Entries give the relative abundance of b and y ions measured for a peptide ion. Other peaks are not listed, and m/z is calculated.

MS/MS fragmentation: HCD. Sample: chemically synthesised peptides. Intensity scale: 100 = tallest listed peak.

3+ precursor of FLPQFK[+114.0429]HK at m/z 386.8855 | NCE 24
(801.437;4.0) <y5>
(673.378;11.0) <y4>
(526.310;2.0) <y3>
(506.290;4.0) <y7(2+)>
(449.748;100.0) <y6(2+)>
(401.222;2.0) <y5(2+)>
(284.172;3.0) <y2>
(261.160;6.0) <b2>
(147.113;3.0) <y1>

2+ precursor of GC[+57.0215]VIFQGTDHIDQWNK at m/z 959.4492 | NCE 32
(1657.743;1.0) <b14>
(1601.771;7.0) <y13>
(1488.687;22.0) <y12>
(1471.663;9.0) <b13>
(1343.605;7.0) <b12>
(1341.618;6.0) <y11>
(1213.560;30.0) <y10>
(1156.538;8.0) <y9>
(1115.494;4.0) <b10>
(1055.490;6.0) <y8>
(940.464;16.0) <y7>
(850.923;1.0) <y14(2+)>
(803.405;8.0) <y6>
(801.389;5.0) <y13(2+)>
(744.847;11.0) <y12(2+)>
(736.335;2.0) <b13(2+)>
(705.339;1.0) <b6>
(690.321;18.0) <y5>
(671.313;1.0) <y11(2+)>
(607.283;3.0) <y10(2+)>
(577.280;4.0) <b5>
(575.294;11.0) <y4>
(447.235;11.0) <y3>
(430.212;17.0) <b4>
(317.128;100.0) <b3>
(261.156;23.0) <y2>
(218.059;77.0) <b2>
(147.113;7.0) <y1>

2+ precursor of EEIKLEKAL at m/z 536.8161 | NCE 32
(941.530;17.0) <b8>
(870.493;17.0) <b7>
(814.540;42.0) <y7>
(742.398;34.0) <b6>
(701.456;69.0) <y6>
(613.356;25.0) <b5>
(573.361;51.0) <y5>
(472.295;12.0) <y8(2+)>
(471.269;65.0) <b8(2+)>
(460.277;27.0) <y4>
(435.750;6.0) <b7(2+)>
(407.773;37.0) <y7(2+)>
(372.177;22.0) <b3>
(351.231;14.0) <y6(2+)>
(331.234;40.0) <y3>
(259.092;100.0) <b2>
(203.139;75.0) <y2>
(132.102;76.0) <y1>

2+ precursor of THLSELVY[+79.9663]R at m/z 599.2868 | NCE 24
(1023.455;1.0) <b8>
(959.460;100.0) <y7>
(846.376;70.0) <y6>
(780.425;4.0) <b7>
(759.344;10.0) <y5>
(681.357;5.0) <b6>
(630.301;13.0) <y4>
(568.273;9.0) <b5>
(548.763;30.0) <y8(2+)>
(517.217;7.0) <y3>
(439.230;7.0) <b4>
(418.149;9.0) <y2>
(352.198;48.0) <b3>
(239.114;80.0) <b2>
(175.119;4.0) <y1>

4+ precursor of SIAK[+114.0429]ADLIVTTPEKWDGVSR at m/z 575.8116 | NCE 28
(1275.633;1.0) <y11>
(1174.585;2.0) <y10>
(1073.537;15.0) <y9>
(1025.599;4.0) <b9>
(976.485;4.0) <y8>
(926.531;28.0) <b8>
(893.970;15.0) <y16(2+)>
(858.452;5.0) <y15(2+)>
(847.442;7.0) <y7>
(813.446;38.0) <b7>
(800.938;3.0) <y14(2+)>
(744.396;16.0) <y13(2+)>
(719.347;16.0) <y6>
(709.376;3.0) <b19(3+)>
(700.708;35.0) <y18(3+)>
(700.362;9.0) <b6>
(687.854;89.0) <y12(2+)>
(677.029;6.0) <y17(3+)>
(638.320;63.0) <y11(2+)>
(596.316;2.0) <y16(3+)>
(587.796;40.0) <y10(2+)>
(585.336;6.0) <b5>
(563.827;2.0) <b10(2+)>
(537.272;100.0) <y9(2+)>
(533.268;6.0) <y5>
(514.298;4.0) <b4>
(488.746;3.0) <y8(2+)>
(463.769;4.0) <b8(2+)>
(424.225;4.0) <y7(2+)>
(418.241;13.0) <y4>
(407.227;4.0) <b7(2+)>
(392.200;2.0) <y10(3+)>
(361.219;2.0) <y3>
(358.517;7.0) <y9(3+)>
(272.160;2.0) <b3>
(262.151;2.0) <y2>
(201.123;24.0) <b2>
(175.119;2.0) <y1>

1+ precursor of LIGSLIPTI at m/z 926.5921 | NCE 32
(597.397;12.0) <b6>
(484.313;92.0) <b5>
(443.286;12.0) <y4>
(371.229;100.0) <b4>
(330.202;60.0) <y3>
(284.197;7.0) <b3>
(233.150;9.0) <y2>
(227.175;22.0) <b2>

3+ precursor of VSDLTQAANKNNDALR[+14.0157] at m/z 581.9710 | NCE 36
(1329.687;7.0) <y12>
(1228.639;20.0) <y11>
(1100.581;73.0) <y10>
(1029.544;89.0) <y9>
(958.506;69.0) <y8>
(844.464;47.0) <y7>
(822.919;63.0) <y15(2+)>
(779.403;36.0) <y14(2+)>
(721.889;30.0) <y13(2+)>
(716.369;100.0) <y6>
(665.347;74.0) <y12(2+)>
(614.823;22.0) <y11(2+)>
(602.326;43.0) <y5>
(550.794;46.0) <y10(2+)>
(516.266;2.0) <b5>
(515.275;15.0) <y9(2+)>
(488.283;20.0) <y4>
(479.757;15.0) <y8(2+)>
(422.735;13.0) <y7(2+)>
(415.219;3.0) <b4>
(373.256;78.0) <y3>
(302.219;10.0) <y2>
(302.135;53.0) <b3>
(189.135;49.0) <y1>
(187.108;38.0) <b2>

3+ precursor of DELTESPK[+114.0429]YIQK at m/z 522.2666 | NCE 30
(1207.632;5.0) <y9>
(1106.584;20.0) <y8>
(977.541;49.0) <y7>
(890.509;60.0) <y6>
(793.457;10.0) <y5>
(675.283;2.0) <b6>
(660.862;17.0) <y10(2+)>
(604.320;27.0) <y9(2+)>
(553.796;8.0) <y8(2+)>
(551.319;31.0) <y4>
(489.274;49.0) <y7(2+)>
(459.209;4.0) <b4>
(445.758;83.0) <y6(2+)>
(388.255;14.0) <y3>
(358.161;9.0) <b3>
(275.171;17.0) <y2>
(245.077;100.0) <b2>
(147.113;26.0) <y1>

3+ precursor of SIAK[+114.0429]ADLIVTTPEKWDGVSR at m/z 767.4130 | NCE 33
(1487.785;11.0) <y13>
(1374.701;39.0) <y12>
(1275.633;56.0) <y11>
(1174.585;23.0) <y10>
(1073.537;100.0) <y9>
(1050.558;26.0) <y18(2+)>
(1015.039;9.0) <y17(2+)>
(976.485;11.0) <y8>
(926.531;5.0) <b8>
(893.970;44.0) <y16(2+)>
(858.452;15.0) <y15(2+)>
(847.442;20.0) <y7>
(813.446;5.0) <b7>
(800.938;7.0) <y14(2+)>
(744.396;16.0) <y13(2+)>
(727.398;7.0) <b13(2+)>
(719.347;32.0) <y6>
(687.854;16.0) <y12(2+)>
(638.320;13.0) <y11(2+)>
(587.796;7.0) <y10(2+)>
(585.336;6.0) <b5>
(537.272;31.0) <y9(2+)>
(533.268;15.0) <y5>
(514.298;12.0) <b4>
(424.225;11.0) <y7(2+)>
(418.241;56.0) <y4>
(272.160;13.0) <b3>
(262.151;4.0) <y2>
(201.123;60.0) <b2>
(175.119;19.0) <y1>